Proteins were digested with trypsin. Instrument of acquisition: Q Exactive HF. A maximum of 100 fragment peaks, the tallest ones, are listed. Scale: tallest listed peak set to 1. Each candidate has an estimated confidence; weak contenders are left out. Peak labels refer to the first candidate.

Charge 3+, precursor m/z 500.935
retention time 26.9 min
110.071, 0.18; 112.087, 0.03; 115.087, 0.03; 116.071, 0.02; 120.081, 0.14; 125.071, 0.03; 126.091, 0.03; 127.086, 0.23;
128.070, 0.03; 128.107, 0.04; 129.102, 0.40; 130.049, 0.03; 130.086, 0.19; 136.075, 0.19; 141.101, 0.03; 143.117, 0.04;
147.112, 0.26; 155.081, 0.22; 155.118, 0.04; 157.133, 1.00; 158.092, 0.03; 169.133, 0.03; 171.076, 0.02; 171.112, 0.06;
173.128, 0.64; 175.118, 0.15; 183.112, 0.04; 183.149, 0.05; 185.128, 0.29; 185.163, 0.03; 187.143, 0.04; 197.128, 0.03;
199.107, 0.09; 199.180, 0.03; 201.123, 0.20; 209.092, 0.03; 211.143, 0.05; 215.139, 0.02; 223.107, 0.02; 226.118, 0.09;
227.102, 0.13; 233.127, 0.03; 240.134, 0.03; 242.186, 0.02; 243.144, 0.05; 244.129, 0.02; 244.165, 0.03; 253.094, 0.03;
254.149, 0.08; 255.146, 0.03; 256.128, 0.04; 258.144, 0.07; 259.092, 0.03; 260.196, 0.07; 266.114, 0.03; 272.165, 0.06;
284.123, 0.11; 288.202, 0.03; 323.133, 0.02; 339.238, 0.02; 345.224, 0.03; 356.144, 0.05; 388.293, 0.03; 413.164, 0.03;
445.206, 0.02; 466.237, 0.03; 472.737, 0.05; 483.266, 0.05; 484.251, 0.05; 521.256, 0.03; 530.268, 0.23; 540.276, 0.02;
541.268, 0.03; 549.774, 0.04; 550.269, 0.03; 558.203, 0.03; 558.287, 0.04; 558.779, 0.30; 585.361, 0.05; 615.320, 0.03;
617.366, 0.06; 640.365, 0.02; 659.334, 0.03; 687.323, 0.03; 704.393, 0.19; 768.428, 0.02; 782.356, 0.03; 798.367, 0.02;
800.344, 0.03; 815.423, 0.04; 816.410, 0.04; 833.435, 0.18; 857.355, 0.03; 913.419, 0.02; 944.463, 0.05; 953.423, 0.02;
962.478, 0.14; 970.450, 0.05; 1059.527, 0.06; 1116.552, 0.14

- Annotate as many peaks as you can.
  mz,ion
147.11,y1 +K
260.20,y2 +L
388.29,y3 +K
617.37,y5 +DN
704.39,y6 +S
833.44,y7 +E
962.48,y8 +E
1059.53,y9 +P
530.27,y9^2
1116.55,y10 +G
558.78,y10^2
615.32,y11^2 +L
185.13,b2 +AL
129.10,y1-H2O
130.09,y1-NH3
242.19,y2-H2O
815.42,y7-H2O
816.41,y7-NH3
944.46,y8-H2O
472.74,y8-H2O^2
549.77,y10-H2O^2
550.27,y10-NH3^2
254.15,b3-H2O
157.13,a2
244.17,a3
127.09,int GP-CO
143.12,int LG-CO
155.08,int GP
171.11,int LG
173.13,int LS-CO
183.11,int LS-H2O
199.11,int PE-CO
201.12,int LS
209.09,int PE-H2O
227.10,int PE
240.13,int SLG-H2O
243.14,int NK
258.14,int SLG
259.09,int EE
266.11,int GPE-H2O
284.12,int GPE
356.14,int PEE
413.16,int GPEE
445.21,int SDNK
558.20,int PEESD

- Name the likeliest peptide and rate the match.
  {"ALSLGPEESDNKLK": "secure"}